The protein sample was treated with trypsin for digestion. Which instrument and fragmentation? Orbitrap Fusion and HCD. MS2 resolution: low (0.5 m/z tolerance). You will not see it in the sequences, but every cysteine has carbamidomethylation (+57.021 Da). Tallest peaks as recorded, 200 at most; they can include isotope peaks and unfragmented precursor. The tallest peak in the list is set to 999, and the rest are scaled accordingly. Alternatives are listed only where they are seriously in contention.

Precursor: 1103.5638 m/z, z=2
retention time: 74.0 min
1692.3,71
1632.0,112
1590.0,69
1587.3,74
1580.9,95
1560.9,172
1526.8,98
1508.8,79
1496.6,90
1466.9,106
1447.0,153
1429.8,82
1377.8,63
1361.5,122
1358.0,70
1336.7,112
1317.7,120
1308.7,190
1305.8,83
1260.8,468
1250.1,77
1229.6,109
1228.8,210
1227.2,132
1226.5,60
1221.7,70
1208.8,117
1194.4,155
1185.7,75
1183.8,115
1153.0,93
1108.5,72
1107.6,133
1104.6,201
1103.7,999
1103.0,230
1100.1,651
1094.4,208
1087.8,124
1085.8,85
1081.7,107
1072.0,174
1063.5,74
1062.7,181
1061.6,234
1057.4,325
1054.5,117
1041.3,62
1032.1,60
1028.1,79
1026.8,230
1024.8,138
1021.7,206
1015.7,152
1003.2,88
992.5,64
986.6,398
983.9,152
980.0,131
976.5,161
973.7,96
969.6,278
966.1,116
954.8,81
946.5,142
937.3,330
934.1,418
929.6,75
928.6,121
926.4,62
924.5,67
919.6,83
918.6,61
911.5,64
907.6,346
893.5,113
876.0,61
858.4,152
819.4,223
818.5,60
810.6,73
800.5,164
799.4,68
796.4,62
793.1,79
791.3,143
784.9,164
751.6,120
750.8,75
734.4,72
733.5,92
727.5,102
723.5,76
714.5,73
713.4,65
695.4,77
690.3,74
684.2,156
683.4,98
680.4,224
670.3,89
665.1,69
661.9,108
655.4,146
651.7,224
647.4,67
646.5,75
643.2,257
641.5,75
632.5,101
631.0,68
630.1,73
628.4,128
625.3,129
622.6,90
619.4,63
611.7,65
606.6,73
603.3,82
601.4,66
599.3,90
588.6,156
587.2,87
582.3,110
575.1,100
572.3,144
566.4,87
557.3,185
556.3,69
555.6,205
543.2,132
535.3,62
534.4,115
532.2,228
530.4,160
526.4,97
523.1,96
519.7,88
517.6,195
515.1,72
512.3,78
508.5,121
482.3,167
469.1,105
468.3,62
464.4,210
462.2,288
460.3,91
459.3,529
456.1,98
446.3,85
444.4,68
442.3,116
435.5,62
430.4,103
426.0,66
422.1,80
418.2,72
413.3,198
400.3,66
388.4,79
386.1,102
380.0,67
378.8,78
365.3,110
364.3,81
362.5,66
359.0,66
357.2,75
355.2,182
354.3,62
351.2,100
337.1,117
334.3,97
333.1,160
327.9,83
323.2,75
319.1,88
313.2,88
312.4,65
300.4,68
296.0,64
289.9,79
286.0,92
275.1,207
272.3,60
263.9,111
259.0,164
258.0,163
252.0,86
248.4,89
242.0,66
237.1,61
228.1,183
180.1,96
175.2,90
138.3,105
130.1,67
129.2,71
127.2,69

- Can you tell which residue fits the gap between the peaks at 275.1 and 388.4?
  For a gap of 113.3, the match is leucine or isoleucine (L/I), with residue mass 113.1.

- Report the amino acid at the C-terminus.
  It is lysine (K).

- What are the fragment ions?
  275.1 y2 +QK, 388.4 y3 +L, 459.3 y4 +A, 858.4 y8, 986.6 y9 +Q, 1228.8 y11 +EI, 1560.9 y14 +NAF, 1632.0 y15 +A, 683.4 y6-NH3, 1081.7 y10-H2O, 1429.8 y13-NH3, 557.3 b5-H2O, 272.3 a3, 1094.4 precursor-H2O(2+), 460.3 y4 iso1, 1229.6 y11 iso1

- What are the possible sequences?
  LDAM[Oxidation]QANAFEIQSAQIALQK
ID confidence: confident

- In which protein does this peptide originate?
  DUF305 domain-containing protein (BK022_10350, A0A1S1P4X6), residues 29 to 48.

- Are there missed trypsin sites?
  No.